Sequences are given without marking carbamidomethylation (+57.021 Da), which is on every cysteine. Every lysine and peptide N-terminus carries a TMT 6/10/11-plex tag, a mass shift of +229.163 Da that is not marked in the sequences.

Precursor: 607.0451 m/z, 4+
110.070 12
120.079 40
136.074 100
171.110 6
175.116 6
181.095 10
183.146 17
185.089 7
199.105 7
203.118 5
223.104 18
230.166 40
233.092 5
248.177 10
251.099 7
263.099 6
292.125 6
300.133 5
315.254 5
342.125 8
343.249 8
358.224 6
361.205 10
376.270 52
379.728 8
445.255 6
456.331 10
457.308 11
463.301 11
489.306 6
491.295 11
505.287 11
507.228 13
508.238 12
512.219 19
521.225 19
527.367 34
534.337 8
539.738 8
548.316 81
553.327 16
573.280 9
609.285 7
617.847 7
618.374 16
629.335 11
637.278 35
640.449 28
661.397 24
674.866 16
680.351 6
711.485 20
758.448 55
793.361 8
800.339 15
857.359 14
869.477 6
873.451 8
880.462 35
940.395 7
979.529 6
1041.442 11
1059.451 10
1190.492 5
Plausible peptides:
  MM[+15.9949]EYGTTMVSYQPLGDK	0.95
Mods: oxidation on M2 | Monoisotopic mass: 2424.1781 Da | Precursor mass error: -11.0 ppm | Bonds covered: 12 of 16 | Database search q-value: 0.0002 | Measured neutral mass: 2424.151 Da | Residues whose order the peaks leave open: V9-Q12
Fragment matches:
136.074: imm(Y)
548.316: y3
758.448: y5
376.270: y1
230.166: cleaved tag
637.278: b3
661.397: y4
223.104: int. SY-28
800.339: b4
857.359: b5
508.238: b2
1041.442: b7-18
491.295: y2
1059.451: b7
361.205: b1
573.280: b3-64
379.728: y5^2
793.361: b5-64
940.395: b6-18
251.099: int. SY
609.285: a3
869.477: y6-17
292.125: int. YQ
171.110: int. LG
1190.492: b8
233.092: int. TM

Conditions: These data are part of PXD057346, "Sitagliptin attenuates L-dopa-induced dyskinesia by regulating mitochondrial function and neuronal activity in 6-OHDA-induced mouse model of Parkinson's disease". Sample species: Mus musculus. Experimental condition: run type: fraction series; material: striatum; mixed conditions: vehicle + L-dopa and sitagliptin + L-dopa; fraction: fraction 07. Enzymatic digestion was performed using trypsin. For these measurements the instrument was Orbitrap Exploris 240 and fragmentation was done by HCD.